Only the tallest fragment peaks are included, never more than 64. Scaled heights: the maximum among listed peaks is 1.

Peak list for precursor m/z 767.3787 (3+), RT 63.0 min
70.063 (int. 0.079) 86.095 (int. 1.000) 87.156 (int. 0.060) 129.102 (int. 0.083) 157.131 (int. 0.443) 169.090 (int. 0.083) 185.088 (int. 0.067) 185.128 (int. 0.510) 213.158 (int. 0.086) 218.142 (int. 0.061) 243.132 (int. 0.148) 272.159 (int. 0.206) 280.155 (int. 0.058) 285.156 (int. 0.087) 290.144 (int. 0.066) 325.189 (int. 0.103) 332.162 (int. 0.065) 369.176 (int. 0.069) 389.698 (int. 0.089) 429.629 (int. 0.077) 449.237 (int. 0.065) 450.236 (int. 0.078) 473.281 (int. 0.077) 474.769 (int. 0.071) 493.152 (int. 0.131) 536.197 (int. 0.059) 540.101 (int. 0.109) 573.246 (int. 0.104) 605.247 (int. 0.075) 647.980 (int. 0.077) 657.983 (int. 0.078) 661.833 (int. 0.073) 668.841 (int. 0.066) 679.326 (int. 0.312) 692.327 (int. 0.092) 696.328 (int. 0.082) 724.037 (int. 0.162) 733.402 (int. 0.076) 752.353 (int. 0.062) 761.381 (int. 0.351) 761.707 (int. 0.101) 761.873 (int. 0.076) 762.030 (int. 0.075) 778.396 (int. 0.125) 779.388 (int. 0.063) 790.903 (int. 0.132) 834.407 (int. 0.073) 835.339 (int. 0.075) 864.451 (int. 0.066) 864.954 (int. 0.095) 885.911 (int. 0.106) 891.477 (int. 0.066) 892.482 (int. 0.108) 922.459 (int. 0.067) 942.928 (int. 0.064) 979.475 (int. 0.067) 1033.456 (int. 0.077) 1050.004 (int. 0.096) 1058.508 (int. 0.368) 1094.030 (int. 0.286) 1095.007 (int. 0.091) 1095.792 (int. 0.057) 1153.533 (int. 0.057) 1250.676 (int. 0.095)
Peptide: IASADDFDSKPYVLVTESGSAK
Reliability: 99%
Modified residues: none | Share of listed intensity explained: 65% | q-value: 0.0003 | From protein: Inosine-5'-monophosphate dehydrogenase (L484_019247, W9RD41) | Position in protein: 120-141 | Precursor neutral mass: 2299.114 Da | Stretches of unproven order: S9-K10, P11-V13, T16-E17, S18-K22
Marked peaks:
imm L/I 86.095
b2 185.128
a2 157.131
y20++ 1058.508
p-H2O+++ 761.381
y7 679.326
y21++ 1094.030
b3 272.159
y15++ 790.903
y8 778.396
b6 573.246
b4-H2O 325.189
p-NH3+++ 761.707
y20-NH3++ 1050.004
y12 1250.676
y16++ iso1 864.954
y8++ 389.698
internal VL 213.158
y1-H2O 129.102
b13-H2O++ 696.328
imm P 70.063
b10-NH3 1033.456
b14++ 761.873
y14++ 733.402
b8 835.339
y18++ 979.475
y16++ 864.451
y9 891.477
y5 449.237

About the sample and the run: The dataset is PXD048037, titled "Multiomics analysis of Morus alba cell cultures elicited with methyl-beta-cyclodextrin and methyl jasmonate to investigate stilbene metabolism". The sample analysed here came from Morus alba. The sample: material: suspension culture cells; extract: total protein, phenol extraction, tryptic digest. The proteins underwent trypsin digestion. Acquisition details: instrument 6550 iFunnel Q-TOF LC/MS, fragmentation CID.